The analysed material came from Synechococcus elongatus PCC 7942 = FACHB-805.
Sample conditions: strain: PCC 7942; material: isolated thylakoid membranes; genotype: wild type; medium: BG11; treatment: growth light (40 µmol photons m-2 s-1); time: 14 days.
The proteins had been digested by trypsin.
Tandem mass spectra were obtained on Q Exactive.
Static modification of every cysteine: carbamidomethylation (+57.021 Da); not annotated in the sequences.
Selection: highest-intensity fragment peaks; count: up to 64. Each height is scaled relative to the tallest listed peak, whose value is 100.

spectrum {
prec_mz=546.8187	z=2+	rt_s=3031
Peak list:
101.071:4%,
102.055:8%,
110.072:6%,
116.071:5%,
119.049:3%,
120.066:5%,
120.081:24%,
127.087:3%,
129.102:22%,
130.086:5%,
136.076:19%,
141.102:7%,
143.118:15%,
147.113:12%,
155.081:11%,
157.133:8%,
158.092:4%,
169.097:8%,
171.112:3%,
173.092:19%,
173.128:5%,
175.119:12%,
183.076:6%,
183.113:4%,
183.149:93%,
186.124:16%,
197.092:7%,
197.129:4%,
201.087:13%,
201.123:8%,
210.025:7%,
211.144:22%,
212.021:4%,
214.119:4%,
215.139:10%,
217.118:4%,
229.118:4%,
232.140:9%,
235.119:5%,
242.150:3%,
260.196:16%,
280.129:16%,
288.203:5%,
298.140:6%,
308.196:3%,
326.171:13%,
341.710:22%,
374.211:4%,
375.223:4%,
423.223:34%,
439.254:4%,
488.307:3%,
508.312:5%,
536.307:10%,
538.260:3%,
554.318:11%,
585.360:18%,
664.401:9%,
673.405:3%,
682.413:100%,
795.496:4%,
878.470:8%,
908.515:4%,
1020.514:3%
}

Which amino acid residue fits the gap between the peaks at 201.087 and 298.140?
The interval measures 97.053 and matches proline (P), residue mass 97.053.

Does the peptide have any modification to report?
No modifications to list.

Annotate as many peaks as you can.
147.113	y_1 +K
260.196	y_2 +L
375.223	y_3 +D
488.307	y_4 +L
585.360	y_5 +P
682.413	y_6 +P
341.710	y_6 2+
795.496	y_7 +I
201.087	b_2 +EA
298.140	b_3 +P
129.102	y_1-H2O
130.086	y_1-NH3
664.401	y_6-H2O
183.076	b_2-H2O
280.129	b_3-H2O
102.055	a_1
173.092	a_2
308.196	int(PIP)
326.171	int(PLD)
423.223	int(PPLD)
439.254	int(PLDL)
536.307	int(PPLDL)

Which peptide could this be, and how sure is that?
EAPIPPLDLK
Match confidence: near certain